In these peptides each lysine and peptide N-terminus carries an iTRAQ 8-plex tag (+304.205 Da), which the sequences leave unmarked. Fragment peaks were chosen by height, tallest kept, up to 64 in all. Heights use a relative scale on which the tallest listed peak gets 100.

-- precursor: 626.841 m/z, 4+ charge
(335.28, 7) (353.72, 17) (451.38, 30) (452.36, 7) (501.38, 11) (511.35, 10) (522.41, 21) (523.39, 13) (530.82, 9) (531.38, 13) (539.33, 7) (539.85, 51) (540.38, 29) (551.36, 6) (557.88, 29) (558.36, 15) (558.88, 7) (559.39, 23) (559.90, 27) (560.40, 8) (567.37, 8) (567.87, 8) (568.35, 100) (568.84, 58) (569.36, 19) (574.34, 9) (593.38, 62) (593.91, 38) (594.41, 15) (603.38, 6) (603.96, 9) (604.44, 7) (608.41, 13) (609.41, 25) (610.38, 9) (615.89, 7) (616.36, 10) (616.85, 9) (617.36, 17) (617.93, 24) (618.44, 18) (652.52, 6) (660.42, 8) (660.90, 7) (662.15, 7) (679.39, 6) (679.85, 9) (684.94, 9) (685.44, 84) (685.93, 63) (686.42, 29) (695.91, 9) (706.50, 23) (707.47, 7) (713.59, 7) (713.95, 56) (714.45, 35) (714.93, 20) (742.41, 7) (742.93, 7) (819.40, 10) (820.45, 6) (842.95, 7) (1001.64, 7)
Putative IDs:
1. YVASYLLAALGGNSNPSAK: near certain
Modified residues: only the fixed ones
Chemical formula: C99[13C]14H182N28[15N]2O33
Matched intensity: 39%
Cleavages seen: 12 of 18
Residues the ladder does not order: Y1-V2, A3-L6, A9-L10, N13-S14
Assigned peaks: y4²⁺ at 353.72 | y1 at 451.38 | y1 iso1 at 452.36 | y7²⁺ at 511.35 | y2 at 522.41 | a2 at 539.33 | y8²⁺ at 539.85 | b2 at 567.37 | y9²⁺ at 568.35 | y3 at 609.41 | y10-H2O²⁺ at 615.89 | y11²⁺ at 660.42 | b10²⁺ at 685.44 | y12²⁺ at 695.91 | y4 at 706.50 | b11²⁺ at 713.95 | b12²⁺ at 742.41 | b14²⁺ at 842.95 | b6 at 1001.64

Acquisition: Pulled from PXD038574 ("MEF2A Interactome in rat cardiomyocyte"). Organism: Rattus norvegicus. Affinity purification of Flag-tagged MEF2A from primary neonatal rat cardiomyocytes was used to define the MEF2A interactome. The digestion used trypsin. The measurements used Orbitrap Fusion as the mass spectrometer and CID for fragmentation. Fragments were measured at unit resolution, so match them within 0.5 m/z.